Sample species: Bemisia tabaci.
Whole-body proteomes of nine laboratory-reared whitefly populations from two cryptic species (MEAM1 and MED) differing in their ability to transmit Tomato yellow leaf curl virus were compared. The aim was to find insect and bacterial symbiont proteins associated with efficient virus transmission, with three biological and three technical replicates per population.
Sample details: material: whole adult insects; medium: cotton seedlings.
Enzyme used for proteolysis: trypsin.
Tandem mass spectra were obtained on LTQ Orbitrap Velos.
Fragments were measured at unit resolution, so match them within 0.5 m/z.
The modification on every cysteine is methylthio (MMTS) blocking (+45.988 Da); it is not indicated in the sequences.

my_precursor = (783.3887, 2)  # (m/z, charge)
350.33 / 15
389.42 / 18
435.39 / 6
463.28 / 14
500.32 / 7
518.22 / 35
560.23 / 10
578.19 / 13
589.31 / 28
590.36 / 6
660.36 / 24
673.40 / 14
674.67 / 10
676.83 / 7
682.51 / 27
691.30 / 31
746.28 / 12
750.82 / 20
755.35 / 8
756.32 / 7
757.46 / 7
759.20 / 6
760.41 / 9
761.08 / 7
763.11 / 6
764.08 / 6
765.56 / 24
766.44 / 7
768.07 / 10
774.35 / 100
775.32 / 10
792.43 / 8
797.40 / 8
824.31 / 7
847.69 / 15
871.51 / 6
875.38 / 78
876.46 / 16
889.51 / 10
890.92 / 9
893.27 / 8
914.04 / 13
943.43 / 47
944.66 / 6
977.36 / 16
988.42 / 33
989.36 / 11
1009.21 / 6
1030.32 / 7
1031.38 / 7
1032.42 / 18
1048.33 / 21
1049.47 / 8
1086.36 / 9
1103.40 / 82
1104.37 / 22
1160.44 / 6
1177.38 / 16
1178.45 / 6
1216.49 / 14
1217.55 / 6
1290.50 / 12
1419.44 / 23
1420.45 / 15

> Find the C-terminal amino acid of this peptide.
That is lysine (K).

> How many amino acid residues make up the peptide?
14 residues in total.

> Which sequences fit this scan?
SDFIDLTNAAELEK
How sure: 99%

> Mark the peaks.
389.42 is y3 | 518.22 is y4 | 589.31 is y5 | 660.36 is y6 | 875.38 is y8 | 988.42 is y9 | 1103.40 is y10 | 1216.49 is y11 | 682.51 is y12(2+) | 463.28 is b4 | 578.19 is b5 | 691.30 is b6 | 792.43 is b7 | 977.36 is b9 | 1048.33 is b10 | 1177.38 is b11 | 1290.50 is b12 | 1419.44 is b13 | 500.32 is y4-H2O | 757.46 is y7-NH3 | 560.23 is b5-H2O | 1030.32 is b10-H2O | 1160.44 is b11-NH3 | 673.40 is b6-H2O or y12-H2O(2+) | 590.36 is y5 iso1 | 876.46 is y8 iso1 | 989.36 is y9 iso1 | 1049.47 is b10 iso1 | 1104.37 is y10 iso1 | 1178.45 is b11 iso1 | 1217.55 is y11 iso1 | 1420.45 is b13 iso1

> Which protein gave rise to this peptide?
cystathionine gamma-lyase (BEMITA_LOCUS14025, A0A9P0AP98), residues 135 to 148.

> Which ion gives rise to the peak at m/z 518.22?
m/z 518.22 is identified as y4, representing the last 4 residues (ELEK), charge 1+.